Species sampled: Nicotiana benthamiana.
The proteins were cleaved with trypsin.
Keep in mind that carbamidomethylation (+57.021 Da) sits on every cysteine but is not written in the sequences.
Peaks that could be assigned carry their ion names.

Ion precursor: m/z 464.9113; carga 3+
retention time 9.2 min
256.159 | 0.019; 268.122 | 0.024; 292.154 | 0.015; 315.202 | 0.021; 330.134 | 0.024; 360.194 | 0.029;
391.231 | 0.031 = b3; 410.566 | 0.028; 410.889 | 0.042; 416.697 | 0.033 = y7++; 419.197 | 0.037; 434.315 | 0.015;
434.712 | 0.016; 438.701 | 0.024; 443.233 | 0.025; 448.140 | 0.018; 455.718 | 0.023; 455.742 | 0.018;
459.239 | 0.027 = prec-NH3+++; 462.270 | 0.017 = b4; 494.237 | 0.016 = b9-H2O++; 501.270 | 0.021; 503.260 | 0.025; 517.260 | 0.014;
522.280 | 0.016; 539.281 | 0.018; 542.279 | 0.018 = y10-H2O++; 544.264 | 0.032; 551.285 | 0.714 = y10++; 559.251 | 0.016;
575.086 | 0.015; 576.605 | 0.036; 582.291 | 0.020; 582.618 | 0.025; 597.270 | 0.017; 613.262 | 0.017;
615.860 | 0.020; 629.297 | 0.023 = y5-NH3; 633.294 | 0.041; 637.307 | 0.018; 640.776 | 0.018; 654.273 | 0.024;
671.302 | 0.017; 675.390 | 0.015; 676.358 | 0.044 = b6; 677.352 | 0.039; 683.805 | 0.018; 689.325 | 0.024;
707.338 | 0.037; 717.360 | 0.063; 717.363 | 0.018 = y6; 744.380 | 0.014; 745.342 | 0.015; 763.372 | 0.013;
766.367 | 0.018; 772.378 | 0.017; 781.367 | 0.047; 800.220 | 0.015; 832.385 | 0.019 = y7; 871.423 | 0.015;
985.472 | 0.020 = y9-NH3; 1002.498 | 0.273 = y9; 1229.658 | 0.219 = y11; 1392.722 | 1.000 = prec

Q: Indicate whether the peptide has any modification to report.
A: No, none to report.

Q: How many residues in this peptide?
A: Peptide length = 12 residues.

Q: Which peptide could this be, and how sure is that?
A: YKVAVDAEEGRR
Reliability: near certain, 99%
Next best: none in contention

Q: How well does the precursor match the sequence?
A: Theoretical m/z = 464.9125, thus error = -2.6 ppm.